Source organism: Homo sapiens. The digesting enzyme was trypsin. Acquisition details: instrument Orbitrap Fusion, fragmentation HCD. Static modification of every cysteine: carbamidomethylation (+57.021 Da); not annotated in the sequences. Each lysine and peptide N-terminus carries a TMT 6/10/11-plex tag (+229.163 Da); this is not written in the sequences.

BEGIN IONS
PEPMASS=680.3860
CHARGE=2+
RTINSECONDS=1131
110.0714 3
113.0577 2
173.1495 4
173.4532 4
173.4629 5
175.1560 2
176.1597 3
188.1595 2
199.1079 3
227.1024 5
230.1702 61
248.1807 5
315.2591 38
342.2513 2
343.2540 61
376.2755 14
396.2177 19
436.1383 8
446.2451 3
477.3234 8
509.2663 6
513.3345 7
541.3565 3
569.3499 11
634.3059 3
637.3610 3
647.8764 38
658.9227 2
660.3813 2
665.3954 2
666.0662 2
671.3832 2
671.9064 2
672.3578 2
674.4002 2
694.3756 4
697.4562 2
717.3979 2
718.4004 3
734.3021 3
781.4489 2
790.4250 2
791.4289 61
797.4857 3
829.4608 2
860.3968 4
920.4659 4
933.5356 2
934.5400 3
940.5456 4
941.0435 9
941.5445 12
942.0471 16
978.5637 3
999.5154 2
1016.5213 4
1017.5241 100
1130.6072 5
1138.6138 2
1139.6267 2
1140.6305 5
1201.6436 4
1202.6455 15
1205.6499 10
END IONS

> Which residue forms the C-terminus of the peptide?
Lysine (K).

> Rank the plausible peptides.
IPEPGCTK, 99%

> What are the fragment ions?
199.1079 int PE-CO, 227.1024 int PE, 230.1702 tag ion, 315.2591 a1, 343.2540 b1, 376.2755 y1, 396.2177 y5++, 477.3234 y2, 509.2663 y7++, 541.3565 a3, 569.3499 b3, 671.3832 parent-H2O++, 694.3756 y4, 791.4289 y5, 920.4659 y6, 999.5154 y7-H2O, 1017.5241 y7

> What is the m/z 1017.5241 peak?
The peak at m/z 1017.5241 belongs to y7, i.e. the last 7 residues (PEPGCTK), charge 1+.

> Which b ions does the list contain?
b1 and b3.

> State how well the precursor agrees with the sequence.
That is an error of -4.4 ppm, since the calculated m/z is 680.3890.